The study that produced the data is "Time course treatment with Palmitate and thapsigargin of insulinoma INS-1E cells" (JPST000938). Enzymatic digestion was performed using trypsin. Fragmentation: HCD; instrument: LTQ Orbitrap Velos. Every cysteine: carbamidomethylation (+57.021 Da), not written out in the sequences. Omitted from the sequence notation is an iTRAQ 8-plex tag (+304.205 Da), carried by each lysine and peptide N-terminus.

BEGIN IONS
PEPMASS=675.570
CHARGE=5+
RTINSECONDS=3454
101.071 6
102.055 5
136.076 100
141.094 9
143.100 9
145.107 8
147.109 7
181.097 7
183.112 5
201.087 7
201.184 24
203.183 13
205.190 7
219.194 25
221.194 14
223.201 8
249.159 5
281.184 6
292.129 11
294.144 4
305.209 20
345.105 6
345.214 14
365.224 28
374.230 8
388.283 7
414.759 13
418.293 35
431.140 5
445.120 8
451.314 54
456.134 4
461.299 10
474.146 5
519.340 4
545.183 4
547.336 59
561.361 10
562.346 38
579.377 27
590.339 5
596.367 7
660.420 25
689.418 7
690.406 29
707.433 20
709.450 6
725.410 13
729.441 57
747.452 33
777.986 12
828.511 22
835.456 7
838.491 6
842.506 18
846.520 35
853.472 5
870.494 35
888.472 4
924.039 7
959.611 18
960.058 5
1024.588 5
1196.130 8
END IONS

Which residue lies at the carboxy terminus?
The residue is lysine (K).

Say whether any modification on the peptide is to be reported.
Nope.

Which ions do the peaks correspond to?
451.314 = y(1) +K; 579.377 = y(2) +Q; 707.433 = y(3) +Q; 870.494 = y(4) +Y; 418.293 = b(1) +L; 547.336 = b(2) +E; 660.420 = b(3) +L; 747.452 = b(4) +S; 846.520 = b(5) +V; 959.611 = b(6) +L; 777.986 = b(8)++ +YK; 842.506 = b(9)++ +E; 924.039 = b(10)++ +Y; 1196.130 = b(15)++; 561.361 = y(2)-H2O; 562.346 = y(2)-NH3; 689.418 = y(3)-H2O; 690.406 = y(3)-NH3; 853.472 = y(4)-NH3; 729.441 = b(4)-H2O; 828.511 = b(5)-H2O; 519.340 = a(2); 201.087 = internal AE; 292.129 = internal YQ; 345.105 = internal DDN; 431.140 = internal AEDD; 474.146 = internal EDDN; 596.367 = internal YK; 709.450 = internal LYK; 725.410 = internal YKE; 838.491 = internal LYKE; 888.472 = internal YKEY; 101.071 = imm(Q); 102.055 = imm(E); 136.076 = imm(Y); 305.209 = cleaved tag

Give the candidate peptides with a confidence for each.
LELSVLYKEYAEDDNIYQQK (prob. 0.99)

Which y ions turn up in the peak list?
y1, y2, y3 and y4.

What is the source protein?
Ubiquitin thioesterase OTUB1 (Otub1, B2RYG6, Rattus norvegicus), residues 52 to 71.

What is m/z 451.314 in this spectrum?
The signal at m/z 451.314 corresponds to y(1), namely the last residue (K), charge 1+.

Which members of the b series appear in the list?
b1, b2, b3, b4, b5, b6, b8, b9, b10 and b15.